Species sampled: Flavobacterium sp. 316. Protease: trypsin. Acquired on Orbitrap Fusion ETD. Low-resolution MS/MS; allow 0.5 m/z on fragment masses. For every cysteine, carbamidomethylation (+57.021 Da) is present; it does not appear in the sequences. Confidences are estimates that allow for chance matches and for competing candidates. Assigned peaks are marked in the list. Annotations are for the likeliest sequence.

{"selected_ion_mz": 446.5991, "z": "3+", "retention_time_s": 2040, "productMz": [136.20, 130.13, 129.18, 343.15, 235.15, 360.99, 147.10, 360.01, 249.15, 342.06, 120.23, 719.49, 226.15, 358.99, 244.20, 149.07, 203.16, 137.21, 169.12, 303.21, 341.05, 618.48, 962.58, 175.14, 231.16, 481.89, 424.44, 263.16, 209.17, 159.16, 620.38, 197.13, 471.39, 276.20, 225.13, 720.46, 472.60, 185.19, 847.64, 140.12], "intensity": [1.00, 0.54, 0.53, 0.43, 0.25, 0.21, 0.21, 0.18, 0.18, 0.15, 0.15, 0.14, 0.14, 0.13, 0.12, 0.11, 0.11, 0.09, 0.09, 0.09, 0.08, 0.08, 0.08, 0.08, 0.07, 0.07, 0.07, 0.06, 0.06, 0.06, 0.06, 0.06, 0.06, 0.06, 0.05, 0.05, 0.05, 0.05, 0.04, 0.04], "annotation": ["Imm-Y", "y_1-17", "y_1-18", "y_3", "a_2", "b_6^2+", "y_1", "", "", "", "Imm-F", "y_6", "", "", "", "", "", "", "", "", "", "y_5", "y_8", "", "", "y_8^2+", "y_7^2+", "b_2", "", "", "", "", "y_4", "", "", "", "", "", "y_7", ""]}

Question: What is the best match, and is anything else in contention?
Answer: {"VYLDKTFKPVK": 0.99}

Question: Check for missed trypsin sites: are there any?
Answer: Yes: after K5 (1 in all).